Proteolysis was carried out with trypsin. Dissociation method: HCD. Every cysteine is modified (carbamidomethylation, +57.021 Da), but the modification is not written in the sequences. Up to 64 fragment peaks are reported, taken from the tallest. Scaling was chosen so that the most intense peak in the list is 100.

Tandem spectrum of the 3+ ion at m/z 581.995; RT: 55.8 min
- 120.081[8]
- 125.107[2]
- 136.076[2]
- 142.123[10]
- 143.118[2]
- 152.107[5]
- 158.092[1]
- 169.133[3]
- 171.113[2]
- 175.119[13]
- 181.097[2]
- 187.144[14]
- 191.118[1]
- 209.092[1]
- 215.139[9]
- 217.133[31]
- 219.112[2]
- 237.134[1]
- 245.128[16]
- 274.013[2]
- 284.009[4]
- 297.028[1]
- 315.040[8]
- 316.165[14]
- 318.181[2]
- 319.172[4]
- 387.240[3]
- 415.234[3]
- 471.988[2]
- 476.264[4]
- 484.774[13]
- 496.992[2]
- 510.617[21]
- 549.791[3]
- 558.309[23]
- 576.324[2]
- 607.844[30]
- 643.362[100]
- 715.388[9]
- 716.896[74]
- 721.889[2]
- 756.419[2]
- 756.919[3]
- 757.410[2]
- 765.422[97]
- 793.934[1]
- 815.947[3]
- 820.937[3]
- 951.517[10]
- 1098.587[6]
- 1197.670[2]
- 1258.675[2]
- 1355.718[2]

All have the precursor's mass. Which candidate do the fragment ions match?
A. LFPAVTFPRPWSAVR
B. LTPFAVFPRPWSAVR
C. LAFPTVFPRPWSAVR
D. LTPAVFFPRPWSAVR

It's B: LTPFAVFPRPWSAVR. Ion types: b and y; matched: 5 for A, 10 for B, 6 for C and 8 for D.

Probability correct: 0.99
Fragment matches: 120.081 Imm-F, 143.118 int. AV-CO, 158.092 y1-NH3, 171.113 int. AV, 175.119 y1, 187.144 a2, 191.118 int. FA-CO, 215.139 b2, 217.133 int. PF-CO, 219.112 int. FA, 245.128 int. PF, 316.165 int. PFA, 318.181 int. FAV, 415.234 y4-NH3, 476.264 y8-NH3^2, 484.774 y8^2, 510.617 y13^3, 549.791 y9-NH3^2, 558.309 y9^2, 576.324 precursor-NH3^3, 607.844 y10^2, 643.362 y11^2, 715.388 y6, 716.896 y12^2, 756.419 y13-H2O^2, 756.919 y13-H2O^2+i, 765.422 y13^2, 815.947 y14^2, 951.517 y8-NH3, 1098.587 y9-NH3